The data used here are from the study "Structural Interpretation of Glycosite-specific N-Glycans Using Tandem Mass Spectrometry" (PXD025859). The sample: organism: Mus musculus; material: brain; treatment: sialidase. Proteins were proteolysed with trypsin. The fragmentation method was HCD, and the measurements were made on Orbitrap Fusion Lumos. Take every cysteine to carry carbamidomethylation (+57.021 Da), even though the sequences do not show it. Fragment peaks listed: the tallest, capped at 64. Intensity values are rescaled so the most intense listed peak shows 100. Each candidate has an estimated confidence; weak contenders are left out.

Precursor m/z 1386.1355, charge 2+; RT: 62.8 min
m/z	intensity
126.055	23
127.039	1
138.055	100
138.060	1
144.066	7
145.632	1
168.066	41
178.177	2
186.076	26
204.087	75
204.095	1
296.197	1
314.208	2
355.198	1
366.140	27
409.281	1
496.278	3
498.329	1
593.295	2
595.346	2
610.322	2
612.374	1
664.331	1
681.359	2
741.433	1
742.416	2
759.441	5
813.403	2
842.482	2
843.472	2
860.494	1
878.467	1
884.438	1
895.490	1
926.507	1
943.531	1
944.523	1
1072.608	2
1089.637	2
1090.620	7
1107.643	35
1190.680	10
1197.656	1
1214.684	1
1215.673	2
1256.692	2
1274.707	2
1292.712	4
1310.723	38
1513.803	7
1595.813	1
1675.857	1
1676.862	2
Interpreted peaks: {"y_4": 496.278, "y_5": 610.322, "y_6": 681.359, "y_8": 895.490, "b_3": 314.208, "b_5": 498.329, "b_6": 612.374, "b_7": 759.441, "b_8": 860.494, "y_5-17": 593.295, "y_6-17": 664.331, "y_8-17": 878.467, "b_3-18": 296.197, "b_4-18": 409.281, "b_6-17": 595.346, "b_7-18": 741.433, "b_7-17": 742.416, "b_8-18": 842.482, "b_9-18": 943.531, "HexNAc fragment oxonium": 138.055, "HexNAc fragment oxonium": 144.066, "HexNAc-2H2O oxonium": 168.066, "HexNAc-H2O oxonium": 186.076, "HexNAc oxonium": 204.087, "HexHexNAc oxonium": 366.140, "Y0": 1107.643, "Y1": 1310.723, "Y2": 1513.803, "Y3": 1675.857, "Y3 iso1": 1676.862}
Putative peptide: VLTLAN(HexNAc5Hex4)FTTK (0.90)
Modifications: an N-glycan of composition HexNAc5Hex4 on N6; Elemental formula: C115H191N17O60; Monoisotopic mass: 2770.2417 Da; Precursor error: +5.3 ppm; Share of listed intensity explained: 85%; Protein: Thy-1 membrane glycoprotein (Thy1, P01831); Organism: Mus musculus; Order not shown by the fragments: V1-L2, T9-K10